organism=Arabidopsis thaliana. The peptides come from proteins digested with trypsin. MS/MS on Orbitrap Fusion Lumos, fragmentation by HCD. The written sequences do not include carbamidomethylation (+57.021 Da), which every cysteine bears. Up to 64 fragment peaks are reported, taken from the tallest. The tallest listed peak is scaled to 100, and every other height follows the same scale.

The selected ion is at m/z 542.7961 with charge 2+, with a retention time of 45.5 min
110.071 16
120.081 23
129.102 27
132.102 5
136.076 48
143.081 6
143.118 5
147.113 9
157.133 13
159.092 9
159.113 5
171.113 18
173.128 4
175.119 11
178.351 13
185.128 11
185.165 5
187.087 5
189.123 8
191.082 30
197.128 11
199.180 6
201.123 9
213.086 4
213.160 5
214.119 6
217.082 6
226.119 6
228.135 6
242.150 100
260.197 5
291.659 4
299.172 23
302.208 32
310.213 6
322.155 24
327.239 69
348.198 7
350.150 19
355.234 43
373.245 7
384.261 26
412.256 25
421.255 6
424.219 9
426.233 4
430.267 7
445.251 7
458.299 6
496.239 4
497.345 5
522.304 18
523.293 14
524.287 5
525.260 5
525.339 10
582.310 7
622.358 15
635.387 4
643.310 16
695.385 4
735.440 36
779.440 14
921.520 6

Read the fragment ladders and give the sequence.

The precursor at m/z 542.7961 with charge 2+ has a neutral mass of 1083.578 Da.

y series (read from the C-terminus; start 19.018, water plus a proton):
y1 147.113: +128.095 = K
y3 424.219: +277.106 = maybe N + Y; order not shown
y4 523.293: +99.074 = V
y5 622.358: +99.065 = V
y6 735.440: +113.082 = L/I
y7 921.520: +186.080 = W
Between the last y ion and the whole peptide (MH+): 163.06 = Y

Combined: YWLVV<gap 277.106>K. These steps give only the mass of each gap. Any L could be I.

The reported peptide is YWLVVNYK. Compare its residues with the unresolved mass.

- NY: calculated 277.106, observed 277.106
The whole peptide comes to 1083.575 Da, against 1083.578 measured.

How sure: near certain
Fragment annotation:
  129.102 y1-H2O
  136.076 immonium Y
  147.113 y1
  159.092 immonium W
  322.155 a2
  350.150 b2
  424.219 y3
  523.293 y4
  622.358 y5
  735.440 y6
  921.520 y7